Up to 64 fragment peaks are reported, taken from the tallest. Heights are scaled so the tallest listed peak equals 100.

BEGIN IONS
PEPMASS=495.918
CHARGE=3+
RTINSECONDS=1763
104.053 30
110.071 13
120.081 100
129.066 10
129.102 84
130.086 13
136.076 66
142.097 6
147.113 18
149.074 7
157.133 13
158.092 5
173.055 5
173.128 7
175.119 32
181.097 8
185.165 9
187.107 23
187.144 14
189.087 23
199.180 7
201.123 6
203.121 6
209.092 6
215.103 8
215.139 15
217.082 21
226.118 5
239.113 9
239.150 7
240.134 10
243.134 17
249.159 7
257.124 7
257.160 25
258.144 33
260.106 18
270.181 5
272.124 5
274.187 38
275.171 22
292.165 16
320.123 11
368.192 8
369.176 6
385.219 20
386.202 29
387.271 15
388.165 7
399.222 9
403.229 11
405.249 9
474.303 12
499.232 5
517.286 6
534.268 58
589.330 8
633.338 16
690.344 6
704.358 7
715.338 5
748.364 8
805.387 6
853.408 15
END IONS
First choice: YKLEFGDVMQQK
Confidence in the match: high, 99%
Other contenders: none
Molecular formula: C67H104N16O20S
Theoretical neutral mass: 1484.7334 Da
Share of listed intensity explained: 66%
Neutral mass: 1484.732 Da
Stretches of unproven order: Y1-K2, E4-F5
Peak annotations: y1 = 147.113 | y2 = 275.171 | y3 = 403.229 | y4 = 534.268 | y5 = 633.338 | y6 = 748.364 | y7 = 805.387 | b2 = 292.165 | b3 = 405.249 | b7 = 853.408 | y1-18 = 129.102 | y1-17 = 130.086 | y2-18 = 257.160 | y2-17 = 258.144 | y3-18 = 385.219 | y3-17 = 386.202 | int(GD) = 173.055 | int(DV-28) = 187.107 | int(DV) = 215.103 | int(LE-28) = 215.139 | int(LE) = 243.134 | int(QQ) = 257.124 | int(MQ) = 260.106 | int(GDV) = 272.124 | int(FGD) = 320.123 | int(MQQ) = 388.165 | imm(M) = 104.053 | imm(F) = 120.081 | imm(Y) = 136.076
Likely co-fragmented peptide: SEFKDKNVLLVDDSIVR (4+), giving y1 = 175.119 | b2 = 217.082 | y2 = 274.187 | y3 = 387.271 | y4 = 474.303 | y5 = 589.330 | y6 = 704.358

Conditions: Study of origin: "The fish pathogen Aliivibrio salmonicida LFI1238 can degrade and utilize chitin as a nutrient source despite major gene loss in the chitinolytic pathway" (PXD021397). Species: Aliivibrio salmonicida LFI1238. Sample details: strain: LFI1238; medium: minimal medium with 1% beta-chitin as sole carbon source; time: mid-exponential phase. Proteins were digested with trypsin. How were the spectra acquired? On Q Exactive, using HCD.